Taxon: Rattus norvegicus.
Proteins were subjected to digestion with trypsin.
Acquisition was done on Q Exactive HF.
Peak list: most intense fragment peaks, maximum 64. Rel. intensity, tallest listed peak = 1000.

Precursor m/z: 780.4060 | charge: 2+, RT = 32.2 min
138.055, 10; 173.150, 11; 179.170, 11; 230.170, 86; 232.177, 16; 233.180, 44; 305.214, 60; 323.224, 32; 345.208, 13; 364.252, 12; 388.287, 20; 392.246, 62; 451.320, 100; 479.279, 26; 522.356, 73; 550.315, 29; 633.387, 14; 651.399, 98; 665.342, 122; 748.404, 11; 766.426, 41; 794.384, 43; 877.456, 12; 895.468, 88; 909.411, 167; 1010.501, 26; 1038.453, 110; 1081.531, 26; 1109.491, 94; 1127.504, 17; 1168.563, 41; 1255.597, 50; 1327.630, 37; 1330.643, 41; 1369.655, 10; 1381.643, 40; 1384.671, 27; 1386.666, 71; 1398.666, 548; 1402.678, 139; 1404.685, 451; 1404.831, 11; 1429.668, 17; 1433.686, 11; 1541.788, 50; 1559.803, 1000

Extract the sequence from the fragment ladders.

The precursor, m/z 780.4060 with charge state 2+, has neutral mass 1558.797 Da.

For the y series, read from the C-terminus and start from water plus a proton (19.018):
y1 451.320: +432.302 = K(+304.21)
y2 522.356: +71.036 = A
y3 651.399: +129.043 = E
y4 766.426: +115.027 = D
y5 895.468: +129.042 = E
y6 1010.501: +115.033 = perhaps D
y7 1081.531: +71.030 = A
y8 1168.563: +87.032 = S
Going from the last y ion to the whole peptide (MH+): 391.24 = S with the terminal +304.21

Start at 1.007 (a proton) and follow the b series from the N-terminus:
b1 392.246: +391.239 = S with the terminal +304.21
b2 479.279: +87.033 = S
b3 550.315: +71.036 = A
b4 665.342: +115.027 = perhaps D
b5 794.384: +129.042 = E
b6 909.411: +115.027 = D
b7 1038.453: +129.042 = E
b8 1109.491: +71.038 = A
From: last b ion; to: whole peptide (MH+ - H2O); difference: 432.30 = K(+304.21)

These singly charged ions give only part of the sequence: (tmtpro)-SSA{115.027}EDEAK(tmtpro).

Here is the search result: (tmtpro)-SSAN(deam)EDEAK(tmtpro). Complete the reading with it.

115.027: N(deam), 115.027 by calculation
Whole peptide: calculated 1558.797 Da, measured 1558.797.

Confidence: confident
Peak labels: 1559.80 p; 909.41 b6; 665.34 b4; 1038.45 b7; 451.32 y1; 651.40 y3; 1109.49 b8; 895.47 y5; 522.36 y2; 392.25 b1; 305.21 cleaved tag; 794.38 b5; 766.43 y4; 1168.56 y8; 550.32 b3; 479.28 b2; 1081.53 y7; 1010.50 y6; 633.39 y3-H2O; 877.46 y5-H2O; 364.25 a1